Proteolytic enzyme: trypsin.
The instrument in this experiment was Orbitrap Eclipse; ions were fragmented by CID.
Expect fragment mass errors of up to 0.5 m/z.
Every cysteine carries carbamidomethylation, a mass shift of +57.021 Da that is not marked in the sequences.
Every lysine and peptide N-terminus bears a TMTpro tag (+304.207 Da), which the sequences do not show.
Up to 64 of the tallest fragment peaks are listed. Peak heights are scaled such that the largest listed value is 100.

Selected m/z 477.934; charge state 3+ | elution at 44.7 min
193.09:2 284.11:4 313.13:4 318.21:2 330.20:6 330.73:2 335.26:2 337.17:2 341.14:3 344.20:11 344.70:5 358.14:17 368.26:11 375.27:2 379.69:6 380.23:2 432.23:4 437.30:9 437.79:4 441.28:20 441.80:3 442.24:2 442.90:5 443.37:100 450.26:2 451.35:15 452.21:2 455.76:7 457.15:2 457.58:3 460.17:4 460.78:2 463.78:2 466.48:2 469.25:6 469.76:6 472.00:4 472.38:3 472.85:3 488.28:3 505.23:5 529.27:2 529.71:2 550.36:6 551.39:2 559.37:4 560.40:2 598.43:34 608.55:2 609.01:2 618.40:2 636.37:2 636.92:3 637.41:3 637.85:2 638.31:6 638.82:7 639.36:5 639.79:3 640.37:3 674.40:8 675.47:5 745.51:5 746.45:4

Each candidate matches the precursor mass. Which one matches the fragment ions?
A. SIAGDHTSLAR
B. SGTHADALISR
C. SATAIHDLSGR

(B)
Count the b and y ions that match: 3 for A, 12 for B and 2 for C.

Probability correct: 0.98
Fragment annotation: 358.14: y3-NH3, 344.20: b4²⁺, 437.30: b6²⁺, 674.40: y6, 550.36: b3, 745.51: y7, 559.37: y5, 488.28: y4, 551.39: b3 isotope, 375.27: y3, 560.40: y5 isotope